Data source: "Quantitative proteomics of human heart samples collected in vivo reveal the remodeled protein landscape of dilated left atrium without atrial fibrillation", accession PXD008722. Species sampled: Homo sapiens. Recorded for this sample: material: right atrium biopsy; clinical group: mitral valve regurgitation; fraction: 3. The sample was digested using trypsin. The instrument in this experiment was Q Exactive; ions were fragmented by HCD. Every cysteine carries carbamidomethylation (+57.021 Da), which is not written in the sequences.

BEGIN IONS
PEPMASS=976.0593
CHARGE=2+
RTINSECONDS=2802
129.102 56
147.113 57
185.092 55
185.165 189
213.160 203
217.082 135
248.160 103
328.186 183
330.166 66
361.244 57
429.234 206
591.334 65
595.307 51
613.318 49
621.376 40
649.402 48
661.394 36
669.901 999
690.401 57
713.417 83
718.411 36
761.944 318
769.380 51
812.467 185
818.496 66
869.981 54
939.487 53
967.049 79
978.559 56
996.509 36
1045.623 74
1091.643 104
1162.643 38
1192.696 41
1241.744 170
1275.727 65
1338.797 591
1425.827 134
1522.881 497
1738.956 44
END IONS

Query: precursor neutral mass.
In daltons, 1950.104, from (m/z − 1.00728) × 2.

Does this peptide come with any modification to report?
Modifications to report: none.

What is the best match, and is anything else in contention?
VLDTPSPPVNLKVTEITK
Estimated confidence: 0.99
Competing matches: none found

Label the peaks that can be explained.
y1: 147.113
y2: 248.160
y3: 361.244
y5: 591.334
y6: 690.401
y7: 818.496
y9: 1045.623
y11: 1241.744
y11++: 621.376
y12: 1338.797
y12++: 669.901
y13: 1425.827
y13++: 713.417
y14: 1522.881
y14++: 761.944
y15++: 812.467
y16: 1738.956
y16++: 869.981
b2: 213.160
b3: 328.186
b4: 429.234
b6: 613.318
y1-H2O: 129.102
y12-NH3++: 661.394
b6-H2O: 595.307
a2: 185.165
precursor-H2O++: 967.049
int PS: 185.092
int DT: 217.082
int LDT: 330.166
int PPVNLK: 649.402

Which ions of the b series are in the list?
b2, b3, b4 and b6.